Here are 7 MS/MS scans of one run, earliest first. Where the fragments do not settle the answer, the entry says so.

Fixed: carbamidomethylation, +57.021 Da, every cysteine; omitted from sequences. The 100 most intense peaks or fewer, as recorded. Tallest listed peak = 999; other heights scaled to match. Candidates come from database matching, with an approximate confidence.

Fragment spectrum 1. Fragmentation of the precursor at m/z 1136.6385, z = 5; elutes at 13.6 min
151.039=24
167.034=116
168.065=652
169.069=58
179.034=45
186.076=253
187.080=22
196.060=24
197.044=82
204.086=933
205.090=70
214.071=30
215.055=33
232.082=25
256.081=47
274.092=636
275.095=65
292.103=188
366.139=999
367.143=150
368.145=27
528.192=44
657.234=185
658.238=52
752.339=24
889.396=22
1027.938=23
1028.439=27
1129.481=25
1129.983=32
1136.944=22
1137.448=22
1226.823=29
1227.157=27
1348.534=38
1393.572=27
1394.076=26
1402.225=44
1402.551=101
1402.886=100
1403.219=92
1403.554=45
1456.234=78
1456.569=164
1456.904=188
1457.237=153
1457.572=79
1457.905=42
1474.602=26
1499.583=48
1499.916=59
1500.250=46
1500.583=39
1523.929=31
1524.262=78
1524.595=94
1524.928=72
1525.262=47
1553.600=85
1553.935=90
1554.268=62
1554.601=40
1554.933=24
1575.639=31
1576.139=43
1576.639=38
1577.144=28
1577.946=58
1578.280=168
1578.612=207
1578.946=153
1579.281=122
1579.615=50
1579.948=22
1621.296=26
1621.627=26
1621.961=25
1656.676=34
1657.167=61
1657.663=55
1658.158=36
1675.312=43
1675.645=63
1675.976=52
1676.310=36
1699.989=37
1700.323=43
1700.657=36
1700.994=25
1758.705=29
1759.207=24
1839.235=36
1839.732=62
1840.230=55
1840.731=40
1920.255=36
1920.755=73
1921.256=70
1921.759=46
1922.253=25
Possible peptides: no reliable match
Measured neutral mass: 5678.156 Da

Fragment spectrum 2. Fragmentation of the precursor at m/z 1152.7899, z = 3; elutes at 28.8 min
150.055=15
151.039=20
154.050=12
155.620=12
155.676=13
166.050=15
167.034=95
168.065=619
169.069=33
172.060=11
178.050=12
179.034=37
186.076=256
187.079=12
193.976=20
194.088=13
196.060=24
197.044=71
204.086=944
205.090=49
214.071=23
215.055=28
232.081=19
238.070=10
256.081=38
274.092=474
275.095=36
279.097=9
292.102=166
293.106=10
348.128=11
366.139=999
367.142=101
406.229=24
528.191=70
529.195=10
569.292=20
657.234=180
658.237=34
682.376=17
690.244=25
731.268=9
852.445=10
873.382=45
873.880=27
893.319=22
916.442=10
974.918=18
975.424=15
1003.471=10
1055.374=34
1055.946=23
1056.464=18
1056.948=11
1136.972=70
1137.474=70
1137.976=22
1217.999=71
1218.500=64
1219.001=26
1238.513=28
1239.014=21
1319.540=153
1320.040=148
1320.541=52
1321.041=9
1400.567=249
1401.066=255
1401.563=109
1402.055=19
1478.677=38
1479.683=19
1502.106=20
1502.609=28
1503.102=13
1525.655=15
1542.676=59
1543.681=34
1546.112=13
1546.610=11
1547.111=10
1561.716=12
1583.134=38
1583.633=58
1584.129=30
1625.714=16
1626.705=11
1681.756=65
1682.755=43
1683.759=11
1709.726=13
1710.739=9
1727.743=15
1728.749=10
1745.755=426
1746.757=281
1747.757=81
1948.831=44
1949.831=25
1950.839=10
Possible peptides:
- YDFN[+1913.6770]SSM[+15.9949]LYSTAK | 90%
Elemental formula: C141H218N20O77S | Error: +0.0 ppm | Measured neutral mass: 3455.348 Da | Order taken from the database: Y1-M7, S10-K13
Labelled peaks:
| m/z | ion |
|---|---|
| 168.07 | ox HexNAc-2H2O |
| 169.07 | ox HexNAc-2H2O iso1 |
| 186.08 | ox HexNAc-H2O |
| 187.08 | ox HexNAc-H2O iso1 |
| 204.09 | ox HexNAc |
| 205.09 | ox HexNAc iso1 |
| 274.09 | ox NeuAc-H2O |
| 275.10 | ox NeuAc-H2O iso1 |
| 292.10 | ox NeuAc |
| 293.11 | ox NeuAc iso1 |
| 366.14 | ox HexHexNAc |
| 367.14 | ox HexHexNAc iso1 |
| 406.23 | y4 |
| 528.19 | ox Hex2HexNAc |
| 529.20 | ox Hex2HexNAc iso1 |
| 569.29 | y5 |
| 657.23 | ox HexHexNAcNeuAc |
| 658.24 | ox HexHexNAcNeuAc iso1 |
| 682.38 | y6 |
| 852.45 | y8-CH4SO |
| 873.38 | Y1 2+ |
| 873.88 | Y1 2+ iso1 |
| 974.92 | Y2 2+ |
| 975.42 | Y2 2+ iso1 |
| 1055.95 | Y3 2+ |
| 1136.97 | Y4 2+ |
| 1137.47 | Y4 2+ iso1 |
| 1137.98 | Y4 2+ iso2 |
| 1218.00 | Y5 2+ |
| 1218.50 | Y5 2+ iso1 |
| 1219.00 | Y5 2+ iso2 |
| 1542.68 | Y0 |
| 1543.68 | Y0 iso1 |
| 1745.76 | Y1 |
| 1746.76 | Y1 iso1 |
| 1747.76 | Y1 iso2 |
| 1948.83 | Y2 |
| 1949.83 | Y2 iso1 |
| 1950.84 | Y2 iso2 |

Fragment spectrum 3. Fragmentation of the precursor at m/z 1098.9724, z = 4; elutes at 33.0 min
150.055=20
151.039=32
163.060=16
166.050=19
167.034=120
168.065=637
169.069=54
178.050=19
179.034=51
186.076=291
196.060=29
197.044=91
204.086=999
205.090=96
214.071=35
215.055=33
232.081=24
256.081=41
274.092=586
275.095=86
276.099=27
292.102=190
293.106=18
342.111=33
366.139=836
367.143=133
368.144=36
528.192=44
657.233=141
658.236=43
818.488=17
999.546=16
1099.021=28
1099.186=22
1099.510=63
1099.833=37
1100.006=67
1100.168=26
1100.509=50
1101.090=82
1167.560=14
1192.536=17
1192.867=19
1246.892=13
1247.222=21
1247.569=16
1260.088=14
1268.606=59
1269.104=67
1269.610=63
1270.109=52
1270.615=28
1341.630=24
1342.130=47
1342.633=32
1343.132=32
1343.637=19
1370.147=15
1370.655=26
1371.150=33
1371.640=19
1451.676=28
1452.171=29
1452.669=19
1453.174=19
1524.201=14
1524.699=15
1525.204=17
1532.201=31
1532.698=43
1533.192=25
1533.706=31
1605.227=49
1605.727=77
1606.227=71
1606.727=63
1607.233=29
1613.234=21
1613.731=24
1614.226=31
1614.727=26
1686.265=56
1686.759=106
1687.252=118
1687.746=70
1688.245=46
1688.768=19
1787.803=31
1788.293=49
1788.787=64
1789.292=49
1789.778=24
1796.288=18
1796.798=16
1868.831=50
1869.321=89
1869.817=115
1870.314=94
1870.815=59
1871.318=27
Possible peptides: not identified
Measured neutral mass: 4391.860 Da

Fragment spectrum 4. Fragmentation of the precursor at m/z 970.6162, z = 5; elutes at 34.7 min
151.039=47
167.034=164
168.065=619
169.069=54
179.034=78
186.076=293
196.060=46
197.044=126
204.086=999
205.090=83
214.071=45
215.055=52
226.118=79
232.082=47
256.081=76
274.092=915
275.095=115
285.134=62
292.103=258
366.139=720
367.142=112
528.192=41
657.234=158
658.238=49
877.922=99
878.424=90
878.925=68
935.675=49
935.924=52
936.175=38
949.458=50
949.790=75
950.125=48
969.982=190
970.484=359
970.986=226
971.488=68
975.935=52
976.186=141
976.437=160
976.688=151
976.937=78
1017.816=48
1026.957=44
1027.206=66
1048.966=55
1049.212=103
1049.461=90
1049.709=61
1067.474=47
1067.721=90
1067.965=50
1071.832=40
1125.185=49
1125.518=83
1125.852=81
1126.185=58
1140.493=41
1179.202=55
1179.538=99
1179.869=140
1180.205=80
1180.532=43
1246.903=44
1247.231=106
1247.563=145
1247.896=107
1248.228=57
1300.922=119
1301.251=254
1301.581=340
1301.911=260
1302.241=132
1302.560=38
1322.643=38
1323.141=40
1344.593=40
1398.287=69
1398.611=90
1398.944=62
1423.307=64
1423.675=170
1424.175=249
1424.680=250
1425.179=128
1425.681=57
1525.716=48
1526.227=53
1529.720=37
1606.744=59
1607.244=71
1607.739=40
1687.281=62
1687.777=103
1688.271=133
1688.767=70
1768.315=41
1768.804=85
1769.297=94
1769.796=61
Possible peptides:
- FHDVSESTHWTPFLN[+2204.7724]ASVHYIR as its M+1 isotope | 90%
Elemental formula: C206H307N39O95 | Measured neutral mass: 4848.045 Da (M+1 peak) | Order taken from the database: F1-H2, D3-R22
Labelled peaks:
| m/z | ion |
|---|---|
| 168.07 | ox HexNAc-2H2O |
| 169.07 | ox HexNAc-2H2O iso1 |
| 186.08 | ox HexNAc-H2O |
| 204.09 | ox HexNAc |
| 205.09 | ox HexNAc iso1 |
| 274.09 | ox NeuAc-H2O |
| 275.10 | ox NeuAc-H2O iso1 |
| 285.13 | b2 |
| 292.10 | ox NeuAc |
| 366.14 | ox HexHexNAc |
| 367.14 | ox HexHexNAc iso1 |
| 528.19 | ox Hex2HexNAc |
| 657.23 | ox HexHexNAcNeuAc |
| 658.24 | ox HexHexNAcNeuAc iso1 |
| 949.46 | Y1 3+ |
| 949.79 | Y1 3+ iso1 |
| 950.13 | Y1 3+ iso2 |
| 1125.19 | Y4 3+ |
| 1125.52 | Y4 3+ iso1 |
| 1125.85 | Y4 3+ iso2 |
| 1126.19 | Y4 3+ iso3 |
| 1179.20 | Y5 3+ |
| 1179.54 | Y5 3+ iso1 |
| 1179.87 | Y5 3+ iso2 |
| 1180.21 | Y5 3+ iso3 |
| 1423.68 | Y1 2+ |
| 1424.18 | Y1 2+ iso1 |
| 1424.68 | Y1 2+ iso2 |
| 1425.18 | Y1 2+ iso3 |
| 1687.28 | Y4 2+ |
| 1687.78 | Y4 2+ iso1 |
| 1688.27 | Y4 2+ iso2 |
| 1688.77 | Y4 2+ iso3 |

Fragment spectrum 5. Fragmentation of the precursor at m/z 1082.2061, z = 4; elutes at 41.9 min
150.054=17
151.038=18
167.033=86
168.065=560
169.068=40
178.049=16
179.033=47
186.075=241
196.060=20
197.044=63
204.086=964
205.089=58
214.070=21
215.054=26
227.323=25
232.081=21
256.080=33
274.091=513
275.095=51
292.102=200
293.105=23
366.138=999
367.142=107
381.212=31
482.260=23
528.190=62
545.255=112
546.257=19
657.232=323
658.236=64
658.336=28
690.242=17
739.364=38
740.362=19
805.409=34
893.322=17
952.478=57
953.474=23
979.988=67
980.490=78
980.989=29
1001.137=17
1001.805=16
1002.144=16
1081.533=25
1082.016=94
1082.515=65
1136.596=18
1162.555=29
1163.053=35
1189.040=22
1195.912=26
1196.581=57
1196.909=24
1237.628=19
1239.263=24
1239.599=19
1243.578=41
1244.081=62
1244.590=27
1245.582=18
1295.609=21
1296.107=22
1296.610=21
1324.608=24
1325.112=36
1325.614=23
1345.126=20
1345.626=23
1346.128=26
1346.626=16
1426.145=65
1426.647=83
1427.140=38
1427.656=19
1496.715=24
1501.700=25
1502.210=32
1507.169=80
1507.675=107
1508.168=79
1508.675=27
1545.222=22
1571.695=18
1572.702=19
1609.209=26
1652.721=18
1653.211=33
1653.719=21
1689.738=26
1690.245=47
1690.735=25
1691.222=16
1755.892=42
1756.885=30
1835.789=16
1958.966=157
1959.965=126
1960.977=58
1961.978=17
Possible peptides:
- YLGN[+2569.9046]ATAIFFLPDEGK | 90%
Elemental formula: C181H281N25O95 | Error: +0.6 ppm | Measured neutral mass: 4324.795 Da | Order taken from the database: Y1-A5, A7-I8, P12-K16
Labelled peaks:
| m/z | ion |
|---|---|
| 168.07 | ox HexNAc-2H2O |
| 169.07 | ox HexNAc-2H2O iso1 |
| 186.08 | ox HexNAc-H2O |
| 204.09 | ox HexNAc |
| 205.09 | ox HexNAc iso1 |
| 274.09 | ox NeuAc-H2O |
| 275.10 | ox NeuAc-H2O iso1 |
| 292.10 | ox NeuAc |
| 293.11 | ox NeuAc iso1 |
| 366.14 | ox HexHexNAc |
| 367.14 | ox HexHexNAc iso1 |
| 528.19 | ox Hex2HexNAc |
| 545.26 | y5 |
| 546.26 | y5 iso1 |
| 657.23 | ox HexHexNAcNeuAc |
| 658.24 | ox HexHexNAcNeuAc iso1 |
| 658.34 | y6 |
| 805.41 | y7 |
| 952.48 | y8 |
| 953.47 | y8 iso1 |
| 979.99 | Y1 2+ |
| 980.49 | Y1 2+ iso1 |
| 980.99 | Y1 2+ iso2 |
| 1136.60 | y10 |
| 1162.56 | Y3 2+ |
| 1163.05 | Y3 2+ iso1 |
| 1237.63 | y11 |
| 1243.58 | Y4 2+ |
| 1244.08 | Y4 2+ iso1 |
| 1244.59 | Y4 2+ iso2 |
| 1324.61 | Y5 2+ |
| 1325.11 | Y5 2+ iso1 |
| 1325.61 | Y5 2+ iso2 |
| 1755.89 | Y0 |
| 1756.89 | Y0 iso1 |
| 1958.97 | Y1 |
| 1959.97 | Y1 iso1 |
| 1960.98 | Y1 iso2 |
| 1961.98 | Y1 iso3 |

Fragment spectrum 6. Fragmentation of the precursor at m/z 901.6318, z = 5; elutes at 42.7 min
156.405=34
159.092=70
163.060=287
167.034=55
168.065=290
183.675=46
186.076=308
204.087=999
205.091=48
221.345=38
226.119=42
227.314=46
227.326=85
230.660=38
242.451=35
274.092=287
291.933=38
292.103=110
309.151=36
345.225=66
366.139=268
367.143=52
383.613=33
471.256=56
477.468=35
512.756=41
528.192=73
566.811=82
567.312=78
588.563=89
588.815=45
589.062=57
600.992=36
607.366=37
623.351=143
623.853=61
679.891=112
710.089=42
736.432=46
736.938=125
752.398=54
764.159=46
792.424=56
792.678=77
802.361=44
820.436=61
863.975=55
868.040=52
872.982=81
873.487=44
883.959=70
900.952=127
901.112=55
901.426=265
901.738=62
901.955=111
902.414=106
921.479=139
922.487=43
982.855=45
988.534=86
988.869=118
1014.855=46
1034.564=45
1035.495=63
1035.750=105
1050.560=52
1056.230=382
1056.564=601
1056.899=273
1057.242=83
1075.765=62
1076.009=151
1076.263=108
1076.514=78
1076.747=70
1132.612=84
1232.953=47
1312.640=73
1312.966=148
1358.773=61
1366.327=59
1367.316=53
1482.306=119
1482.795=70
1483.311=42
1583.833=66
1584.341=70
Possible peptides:
- LSLHRPALEDLLLGSEANLTCTLTGLR carrying about 1541 Da of N-glycan of unsettled composition | 90%
Measured neutral mass: 4503.123 Da
Labelled peaks:
| m/z | ion |
|---|---|
| 168.07 | ox HexNAc-2H2O |
| 186.08 | ox HexNAc-H2O |
| 204.09 | ox HexNAc |
| 205.09 | ox HexNAc iso1 |
| 345.23 | y3 |
| 366.14 | ox HexHexNAc |
| 367.14 | ox HexHexNAc iso1 |
| 528.19 | ox Hex2HexNAc |
| 566.81 | b10 2+ |
| 567.31 | b10 2+ iso1 |
| 607.37 | b5 |
| 623.35 | b11 2+ |
| 623.85 | b11 2+ iso1 |
| 679.89 | b12 2+ |
| 736.43 | b13 2+ |
| 792.42 | Y1 4+ |
| 792.68 | Y1 4+ iso1 |
| 820.44 | y7 |
| 863.98 | b16-H2O 2+ |
| 872.98 | b16 2+ |
| 873.49 | b16 2+ iso1 |
| 921.48 | y8 |
| 922.49 | y8 iso1 |
| 988.53 | Y0 3+ |
| 988.87 | Y0 3+ iso1 |
| 1034.56 | y9 |
| 1056.23 | Y1 3+ |
| 1056.56 | Y1 3+ iso1 |
| 1056.90 | Y1 3+ iso2 |
| 1057.24 | Y1 3+ iso3 |
| 1132.61 | b10 |
| 1358.77 | b12 |
| 1482.31 | Y0 2+ |
| 1482.80 | Y0 2+ iso1 |
| 1583.83 | Y1 2+ |
| 1584.34 | Y1 2+ iso1 |

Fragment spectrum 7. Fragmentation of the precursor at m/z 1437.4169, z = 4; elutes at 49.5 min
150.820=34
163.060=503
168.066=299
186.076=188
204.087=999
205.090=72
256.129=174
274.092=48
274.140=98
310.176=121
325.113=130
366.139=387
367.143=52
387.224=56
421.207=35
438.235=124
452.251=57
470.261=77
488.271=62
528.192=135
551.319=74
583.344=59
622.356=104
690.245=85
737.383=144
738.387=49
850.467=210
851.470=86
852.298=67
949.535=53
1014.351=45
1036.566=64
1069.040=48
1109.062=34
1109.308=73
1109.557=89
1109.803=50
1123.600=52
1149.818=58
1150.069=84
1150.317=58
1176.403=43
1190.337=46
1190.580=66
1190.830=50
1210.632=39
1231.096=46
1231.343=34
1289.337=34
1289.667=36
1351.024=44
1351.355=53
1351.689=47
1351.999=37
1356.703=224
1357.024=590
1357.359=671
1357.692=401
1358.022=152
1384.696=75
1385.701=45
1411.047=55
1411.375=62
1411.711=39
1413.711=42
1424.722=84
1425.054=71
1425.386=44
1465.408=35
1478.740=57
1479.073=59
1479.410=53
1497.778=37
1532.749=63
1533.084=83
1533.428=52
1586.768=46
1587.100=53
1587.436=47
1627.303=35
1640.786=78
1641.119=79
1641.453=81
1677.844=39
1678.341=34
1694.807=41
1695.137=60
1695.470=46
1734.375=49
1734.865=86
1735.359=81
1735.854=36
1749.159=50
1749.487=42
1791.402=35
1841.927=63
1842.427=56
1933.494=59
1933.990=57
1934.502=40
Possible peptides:
- SSVITLNTNAELFNQSDIVAHLLSSSSSVIDALQYK carrying about 1882 Da of N-glycan of unsettled composition | 90%
Measured neutral mass: 5745.638 Da
Labelled peaks:
| m/z | ion |
|---|---|
| 168.07 | ox HexNAc-2H2O |
| 186.08 | ox HexNAc-H2O |
| 204.09 | ox HexNAc |
| 205.09 | ox HexNAc iso1 |
| 256.13 | b3-H2O |
| 274.09 | ox NeuAc-H2O |
| 274.14 | b3 |
| 310.18 | y2 |
| 366.14 | ox HexHexNAc |
| 367.14 | ox HexHexNAc iso1 |
| 387.22 | b4 |
| 421.21 | y3-NH3 |
| 438.24 | y3 |
| 470.26 | b5-H2O |
| 488.27 | b5 |
| 528.19 | ox Hex2HexNAc |
| 551.32 | y4 |
| 583.34 | b6-H2O |
| 622.36 | y5 |
| 737.38 | y6 |
| 738.39 | y6 iso1 |
| 850.47 | y7 |
| 851.47 | y7 iso1 |
| 949.54 | y8 |
| 1036.57 | y9 |
| 1109.06 | Y3 4+ |
| 1109.31 | Y3 4+ iso1 |
| 1109.56 | Y3 4+ iso2 |
| 1109.80 | Y3 4+ iso3 |
| 1123.60 | y10 |
| 1210.63 | y11 |
| 1356.70 | Y1 3+ |
| 1384.70 | y13 |
| 1385.70 | y13 iso1 |
| 1497.78 | y14 |

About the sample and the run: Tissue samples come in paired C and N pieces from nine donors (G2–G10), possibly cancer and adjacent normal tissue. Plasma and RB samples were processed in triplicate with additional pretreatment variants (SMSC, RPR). Experimental condition: material: plasma. Proteolysis: trypsin. Fragmentation used: HCD.